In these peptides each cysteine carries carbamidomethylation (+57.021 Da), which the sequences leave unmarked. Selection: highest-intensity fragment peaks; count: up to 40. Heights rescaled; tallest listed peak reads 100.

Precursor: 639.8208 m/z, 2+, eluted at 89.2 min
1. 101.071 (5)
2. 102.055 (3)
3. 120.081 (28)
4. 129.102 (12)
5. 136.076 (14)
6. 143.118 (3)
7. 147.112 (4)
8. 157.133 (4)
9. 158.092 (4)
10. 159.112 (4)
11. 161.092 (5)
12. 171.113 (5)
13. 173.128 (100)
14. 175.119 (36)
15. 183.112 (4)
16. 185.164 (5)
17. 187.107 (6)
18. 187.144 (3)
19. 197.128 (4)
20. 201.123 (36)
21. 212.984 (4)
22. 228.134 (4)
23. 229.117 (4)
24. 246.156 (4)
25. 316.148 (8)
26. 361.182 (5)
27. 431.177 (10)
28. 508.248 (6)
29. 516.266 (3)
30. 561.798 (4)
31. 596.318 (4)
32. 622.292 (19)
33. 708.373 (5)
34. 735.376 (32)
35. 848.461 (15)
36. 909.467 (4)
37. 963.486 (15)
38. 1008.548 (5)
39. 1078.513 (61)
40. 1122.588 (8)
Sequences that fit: {"TVDDILNFADR": "firm"}
Intensity explained: 77%
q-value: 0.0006
From protein: DNA double-strand break repair Rad50 ATPase (rad50, A0A2B4RUN1)
Organism: Stylophora pistillata
Measured neutral mass: 1277.627 Da
Annotation:
ion	m/z
y1+	175.119
y3+	361.182
y4+	508.248
y5+	622.292
y6+	735.376
y7+	848.461
y8+	963.486
y9+	1078.513
b2+	201.123
b3+	316.148
b4+	431.177
y1-NH3+	158.092
b2-H2O+	183.112
a2+	173.128
int. LN	228.134
int. DI	229.117
Imm-F	120.081

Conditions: The sample analysed here came from Stylophora pistillata. Conditions of this sample: material: skeleton (cleaned skeletal powder); treatment: BS3 cross-linking; extract: EDTA-insoluble skeletal organic matrix. Proteins were digested with trypsin. What were the spectra measured on? Q Exactive HF.